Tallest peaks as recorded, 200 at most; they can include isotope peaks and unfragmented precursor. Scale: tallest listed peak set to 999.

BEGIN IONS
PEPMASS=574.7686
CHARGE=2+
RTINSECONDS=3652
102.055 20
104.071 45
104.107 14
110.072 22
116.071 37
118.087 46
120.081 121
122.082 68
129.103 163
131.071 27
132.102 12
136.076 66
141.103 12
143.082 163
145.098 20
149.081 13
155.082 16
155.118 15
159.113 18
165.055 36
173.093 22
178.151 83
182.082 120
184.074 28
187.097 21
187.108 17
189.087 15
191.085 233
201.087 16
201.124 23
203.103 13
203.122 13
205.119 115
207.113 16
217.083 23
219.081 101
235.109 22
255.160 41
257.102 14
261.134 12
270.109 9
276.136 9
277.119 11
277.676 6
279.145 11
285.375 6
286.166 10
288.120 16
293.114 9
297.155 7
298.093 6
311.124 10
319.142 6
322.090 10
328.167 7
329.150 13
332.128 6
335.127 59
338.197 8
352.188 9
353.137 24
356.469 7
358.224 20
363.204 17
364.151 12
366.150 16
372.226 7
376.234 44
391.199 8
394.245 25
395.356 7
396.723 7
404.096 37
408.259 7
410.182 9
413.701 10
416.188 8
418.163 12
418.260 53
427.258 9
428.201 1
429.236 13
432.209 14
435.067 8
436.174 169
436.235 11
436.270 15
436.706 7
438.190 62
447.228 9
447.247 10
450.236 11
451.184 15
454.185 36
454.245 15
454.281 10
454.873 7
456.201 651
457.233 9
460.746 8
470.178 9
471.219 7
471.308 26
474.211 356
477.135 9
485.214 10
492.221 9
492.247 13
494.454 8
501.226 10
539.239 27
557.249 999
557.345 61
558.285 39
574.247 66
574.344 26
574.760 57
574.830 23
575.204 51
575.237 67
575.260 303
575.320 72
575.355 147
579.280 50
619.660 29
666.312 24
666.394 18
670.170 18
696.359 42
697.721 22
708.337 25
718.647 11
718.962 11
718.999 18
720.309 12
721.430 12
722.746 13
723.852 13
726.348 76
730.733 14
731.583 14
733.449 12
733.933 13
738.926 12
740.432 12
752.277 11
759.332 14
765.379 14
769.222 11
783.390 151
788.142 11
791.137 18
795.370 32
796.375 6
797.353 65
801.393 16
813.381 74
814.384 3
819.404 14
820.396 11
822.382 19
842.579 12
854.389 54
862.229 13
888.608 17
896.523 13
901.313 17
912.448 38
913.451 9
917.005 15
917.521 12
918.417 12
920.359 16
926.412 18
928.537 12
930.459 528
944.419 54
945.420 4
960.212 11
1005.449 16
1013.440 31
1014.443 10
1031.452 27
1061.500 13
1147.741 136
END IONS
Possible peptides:
#1 SMFSKSEFSV (99%)
Intensity explained: 22%
Species: Homo sapiens
What each peak is: 118.09 = y1+, 205.12 = y2+, 352.19 = y3+, 696.36 = y6+, 783.39 = y7+, 930.46 = y8+, 1061.50 = y9+, 219.08 = b2+, 366.15 = b3+, 797.35 = b7+, 944.42 = b8+, 1031.45 = b9+, 187.11 = y2-H2O+, 765.38 = y7-H2O+, 912.45 = y8-H2O+, 926.41 = b8-H2O+, 1013.44 = b9-H2O+, 191.09 = a2+, 363.20 = internal FSK, 364.15 = internal SEF, 432.21 = internal SKSE, 450.24 = internal FSKS, 451.18 = internal SEFS, 492.25 = internal KSEF, 102.06 = imm E, 120.08 = imm F, 913.45 = y8-H2O+ isotope, 945.42 = b8+ isotope, 1014.44 = b9-H2O+ isotope

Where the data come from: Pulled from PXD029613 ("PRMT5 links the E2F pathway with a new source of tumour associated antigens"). The sample analysed here came from Homo sapiens. HLA class I complexes immunoprecipitated with W6/32 antibody, eluted with acetic acid, peptides separated on ProSwift RP-1S into two pooled fractions (even/odd), label-free, Orbitrap Fusion Lumos. A protease was not used on the sample before the peptides were measured. Source instrument: Orbitrap Fusion Lumos.